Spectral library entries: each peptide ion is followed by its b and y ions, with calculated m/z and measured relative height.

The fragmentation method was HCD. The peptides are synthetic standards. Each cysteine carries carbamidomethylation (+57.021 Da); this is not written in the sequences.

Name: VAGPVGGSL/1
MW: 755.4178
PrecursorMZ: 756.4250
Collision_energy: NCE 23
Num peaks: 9
325.1870 9 b_4
333.1768 1 y_4
424.2554 39 b_5
481.2769 21 b_6
529.2980 30 y_6
538.2984 23 b_7
586.3195 100 y_7
625.3304 22 b_8
657.3566 9 y_8

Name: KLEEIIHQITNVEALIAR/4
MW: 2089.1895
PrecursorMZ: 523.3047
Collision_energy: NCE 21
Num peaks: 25
175.1190 2 y_1
180.1237 2 y_3^2
236.6657 9 y_4^2
246.1561 17 y_2
272.1843 9 y_5^2
336.7056 4 y_6^2
359.2401 46 y_3
386.2398 3 y_7^2
402.5678 2 b_10^3
472.3242 35 y_4
473.6049 6 b_12^3
496.2822 1 b_8^2
516.6191 14 b_13^3
540.2982 10 b_14^3
543.3613 74 y_5
552.8242 9 b_9^2
577.9929 2 b_15^3
603.3481 7 b_10^2
660.3695 100 b_11^2
672.4039 29 y_6
709.9037 80 b_12^2
771.4723 1 y_7
774.4250 40 b_13^2
809.9436 37 b_14^2
866.4856 5 b_15^2

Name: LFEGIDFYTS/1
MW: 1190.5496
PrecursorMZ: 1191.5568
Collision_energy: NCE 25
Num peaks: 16
207.0975 4 y_2
261.1598 31 b_2
370.1609 7 y_3
390.2024 26 b_3
447.2238 72 b_4
517.2293 13 y_4
560.3079 45 b_5
632.2562 9 y_5
675.3348 99 b_6
745.3403 5 y_6
802.3618 14 y_7
822.4033 100 b_7
931.4044 28 y_8
985.4666 89 b_8
1078.4728 5 y_9
1086.5143 41 b_9

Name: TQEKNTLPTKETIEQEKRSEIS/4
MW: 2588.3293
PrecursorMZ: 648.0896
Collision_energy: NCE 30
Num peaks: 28
106.0499 11 y_1
219.1339 4 y_2
230.1135 36 b_2
351.6745 21 b_6^2
359.1561 7 b_3
360.2060 4 y_6^2
408.2165 11 b_7^2
488.7565 7 y_8^2
526.2774 4 y_13^3
591.3097 7 y_5
592.3109 86 y_15^3
601.2940 7 b_5
635.8355 4 b_11^2
660.3437 7 y_11^2
701.7025 4 y_18^3
702.3417 46 b_6
719.4046 7 y_6
724.8650 21 y_12^2
744.4008 11 y_19^3
787.4150 29 y_20^3
788.9125 14 y_13^2
791.0748 11 b_20^3
815.4258 21 b_7
828.7695 7 b_21^3
839.4363 18 y_14^2
848.4472 4 y_7
887.9627 100 y_15^2
1105.5483 4 y_9

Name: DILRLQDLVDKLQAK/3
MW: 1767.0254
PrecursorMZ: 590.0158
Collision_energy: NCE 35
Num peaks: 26
147.1128 11 y_1
218.1499 10 y_2
229.1183 17 b_2
294.1974 3 y_5^2
346.2085 11 y_3
351.7109 7 y_6^2
370.2267 1 b_6^2
401.2451 6 y_7^2
427.7402 3 b_7^2
457.7871 7 y_8^2
459.2926 21 y_4
498.3035 9 b_4
587.3875 16 y_5
611.3875 5 b_5
655.3774 4 b_11^2
702.4145 47 y_6
713.9225 5 y_12^2
739.4461 16 b_6
770.4645 26 y_13^2
801.4828 24 y_7
854.4730 100 b_7
914.5670 5 y_8
967.5571 29 b_8
1029.5939 5 y_9
1066.6255 9 b_9
1181.6525 9 b_10

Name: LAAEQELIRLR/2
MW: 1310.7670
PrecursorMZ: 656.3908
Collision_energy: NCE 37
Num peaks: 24
175.1190 100 y_1
185.1284 99 b_2
256.1656 37 b_3
288.2030 23 y_2
335.7398 15 y_5^2
385.2082 18 b_4
400.2610 3 y_6^2
444.3041 8 y_3
464.2903 48 y_7^2
513.2667 3 b_5
528.8116 13 y_8^2
557.3882 6 y_4
564.3302 41 y_9^2
599.8488 58 y_10^2
642.3093 9 b_6
670.4722 20 y_5
755.3934 6 b_7
799.5148 12 y_6
927.5734 14 y_7
1024.5786 24 b_9
1056.6160 10 y_8
1127.6531 14 y_9
1137.6626 8 b_10
1198.6902 9 y_10

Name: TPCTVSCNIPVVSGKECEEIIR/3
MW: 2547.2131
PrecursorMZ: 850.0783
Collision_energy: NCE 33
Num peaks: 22
175.1190 38 y_1
199.1077 15 b_2
359.1384 14 b_3
460.1860 4 b_4
530.3297 14 y_4
610.8006 14 y_10^2
646.2865 4 b_6
659.3723 6 y_5
660.3348 8 y_11^2
758.3954 47 y_13^2
819.4029 19 y_6
920.3600 18 b_8
948.4455 31 y_7
995.4902 7 y_17^2
1033.4441 19 b_9
1076.5405 6 y_8
1133.5619 32 y_9
1175.5636 6 y_20^2
1220.5940 58 y_10
1319.6624 31 y_11
1418.7308 7 y_12
1515.7836 100 y_13

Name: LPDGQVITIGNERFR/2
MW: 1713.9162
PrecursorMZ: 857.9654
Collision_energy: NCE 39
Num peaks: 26
175.1190 31 y_1
211.1441 10 b_2
322.1874 18 y_2
326.1711 8 b_3
383.1925 7 b_4
446.2434 3 y_7^2
478.2885 15 y_3
496.7672 7 y_8^2
511.2511 25 b_5
553.3093 5 y_9^2
602.8435 7 y_10^2
607.3311 3 y_4
610.3195 20 b_6
666.8727 2 y_11^2
695.3835 100 y_12^2
721.3740 3 y_5
723.4036 2 b_7
752.8970 10 y_13^2
778.3954 16 y_6
801.4233 37 y_14^2
891.4796 10 y_7
992.5272 25 y_8
1105.6113 20 y_9
1204.6797 8 y_10
1389.7598 3 y_12
1504.7866 3 y_13

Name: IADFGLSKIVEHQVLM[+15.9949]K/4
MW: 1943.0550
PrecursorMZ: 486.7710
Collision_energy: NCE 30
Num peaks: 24
147.1128 19 y_1
185.1284 38 b_2
294.1482 18 y_2
300.1554 6 b_3
386.2127 15 y_6^2
407.2323 17 y_3
480.9463 5 y_12^3
499.9534 29 y_13^3
506.3007 20 y_4
548.9763 72 y_14^3
556.8102 8 y_9^2
587.3293 77 b_11^2
610.9976 82 y_16^3
617.3293 6 b_6
620.8577 7 y_10^2
634.3593 17 y_5
664.3738 56 y_11^2
720.9158 18 y_12^2
749.4265 100 y_13^2
771.4182 8 y_6
822.9608 16 y_14^2
880.4742 14 y_15^2
900.4608 6 y_7
999.5292 9 y_8

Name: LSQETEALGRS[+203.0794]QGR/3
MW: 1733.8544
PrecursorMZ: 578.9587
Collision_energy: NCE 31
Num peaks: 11
201.1234 12 b_2
432.2201 4 y_6^2
458.2245 2 b_4
488.7621 2 y_7^2
524.2807 10 y_8^2
588.8020 8 y_9^2
639.3259 40 y_10^2
703.8472 58 y_11^2
759.3519 21 b_7
767.8764 66 y_12^2
811.3925 100 y_13^2

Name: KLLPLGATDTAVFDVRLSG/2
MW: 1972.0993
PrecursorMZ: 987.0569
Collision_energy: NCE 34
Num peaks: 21
242.1863 10 b_2
355.2704 37 b_3
432.2565 7 y_4
531.3250 100 y_5
565.4072 4 b_5
646.3519 8 y_6
693.4658 3 b_7
793.4203 13 y_7
809.9254 16 y_16^2
849.4828 2 b_16^2
866.4674 8 y_17^2
892.4887 9 y_8
909.5404 2 b_9
963.5258 9 y_9
1064.5735 25 y_10
1081.6252 2 b_11
1179.6005 9 y_11
1280.6481 14 y_12
1351.6852 6 y_13
1408.7067 18 y_14
1618.8435 5 y_16

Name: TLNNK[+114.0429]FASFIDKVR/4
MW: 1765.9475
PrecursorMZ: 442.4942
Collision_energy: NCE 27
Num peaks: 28
175.1190 6 y_1
201.6448 4 y_3^2
215.1390 32 b_2
259.1583 2 y_4^2
274.1874 6 y_2
315.7003 8 y_5^2
329.1819 7 b_3
343.1850 5 b_5^2
361.5380 1 y_9^3
389.2345 24 y_6^2
402.2823 17 y_3
432.7505 49 y_7^2
442.2506 21 y_10^3
468.2691 99 y_8^2
480.2649 19 y_11^3
517.3093 47 y_4
518.2792 30 y_12^3
531.6192 3 b_13^3
541.8033 100 y_9^2
555.9739 11 y_13^3
630.3933 32 y_5
662.8723 10 y_10^2
685.3628 5 b_5
719.8937 14 y_11^2
776.9152 4 y_12^2
777.4617 14 y_6
864.4938 20 y_7
935.5309 5 y_8